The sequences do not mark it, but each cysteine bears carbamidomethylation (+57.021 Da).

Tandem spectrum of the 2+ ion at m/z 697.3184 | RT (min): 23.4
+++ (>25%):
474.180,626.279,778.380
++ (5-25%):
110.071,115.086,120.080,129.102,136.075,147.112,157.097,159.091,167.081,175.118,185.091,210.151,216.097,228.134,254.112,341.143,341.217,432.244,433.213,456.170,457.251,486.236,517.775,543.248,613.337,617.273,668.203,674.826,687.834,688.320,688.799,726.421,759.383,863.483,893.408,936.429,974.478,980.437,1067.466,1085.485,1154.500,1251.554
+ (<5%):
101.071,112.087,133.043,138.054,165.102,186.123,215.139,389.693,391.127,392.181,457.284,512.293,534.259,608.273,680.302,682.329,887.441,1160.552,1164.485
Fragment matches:
175.12  y(1) +R
433.21  y(4) +GSN
534.26  y(5) +T
778.38  y(7) +PF
389.69  y(7) 2+
893.41  y(8) +D
980.44  y(9) +S
1067.47  y(10) +S
1154.50  y(11) +S
1251.55  y(12) +P
626.28  y(12) 2+
617.27  y(12)-H2O 2+
115.09  a(2)
688.80  precursor-NH3 2+
157.10  int PS-CO
167.08  int PS-H2O
185.09  int PS
474.18  int PSSSD
112.09  R-NH3 immonium
120.08  F immonium
Ranked matches:
1) AAPSSSDPFTGSNR (firm, 99%)
PTMs: none; Monoisotopic mass: 1392.6270 Da; Intensity explained: 52%; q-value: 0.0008; Measured neutral mass: 1392.622 Da

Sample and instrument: The biological source of the sample is Actinia fragacea. Experimental condition: extract: SDT buffer protein extract, trypsin digest. The proteins were cleaved with trypsin. Source instrument: Q Exactive HF.